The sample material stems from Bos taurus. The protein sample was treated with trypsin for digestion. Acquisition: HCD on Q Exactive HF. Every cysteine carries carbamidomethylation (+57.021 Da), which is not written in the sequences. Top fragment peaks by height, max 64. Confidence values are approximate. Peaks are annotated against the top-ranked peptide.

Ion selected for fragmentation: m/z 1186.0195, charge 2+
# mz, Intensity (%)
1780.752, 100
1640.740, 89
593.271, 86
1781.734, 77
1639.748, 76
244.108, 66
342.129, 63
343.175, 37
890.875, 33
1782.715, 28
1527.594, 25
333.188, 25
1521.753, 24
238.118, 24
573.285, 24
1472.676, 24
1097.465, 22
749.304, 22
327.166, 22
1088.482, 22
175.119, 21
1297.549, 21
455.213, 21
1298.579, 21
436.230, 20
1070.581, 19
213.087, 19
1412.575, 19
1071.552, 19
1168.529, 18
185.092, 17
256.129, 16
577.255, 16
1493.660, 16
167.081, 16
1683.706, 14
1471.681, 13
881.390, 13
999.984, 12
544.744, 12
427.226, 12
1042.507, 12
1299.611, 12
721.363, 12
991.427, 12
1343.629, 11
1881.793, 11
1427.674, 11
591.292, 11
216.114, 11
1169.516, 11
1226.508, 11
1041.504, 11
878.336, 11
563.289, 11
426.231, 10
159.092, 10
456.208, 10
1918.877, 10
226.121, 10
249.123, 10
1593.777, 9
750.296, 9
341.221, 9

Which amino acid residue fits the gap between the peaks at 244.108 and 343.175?
Gap 99.067: valine (V), residue mass 99.068.

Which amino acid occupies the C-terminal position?
R = arginine.

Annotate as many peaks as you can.
imm. W 159.092; y1 175.119; a2 216.114; internal TPG-H2O 238.118; b2 244.108; internal TPG 256.129; b3 343.175; y3 436.230; b5-H2O 573.285; b5 591.292; y6 721.363; y7 881.390; y16++ 890.875; y9 1097.465; y10 1226.508; y11 1297.549; y12 1412.575; y13 1527.594; y15 1683.706; y16 1780.752; y17 1881.793

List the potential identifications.
GWVFTPGVDDAESECGLDNFR
Reliability: confident, 99%

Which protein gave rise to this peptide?
Phosphomevalonate kinase (PMVK, Q2KIU2), residues 142 to 162.

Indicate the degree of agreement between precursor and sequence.
The computed m/z is 1186.0184; the error is therefore +0.9 ppm.

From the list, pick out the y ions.
y1, y3, y6, y7, y9, y10, y11, y12, y13, y15, y16 and y17.

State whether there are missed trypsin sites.
Missed cleavages: none.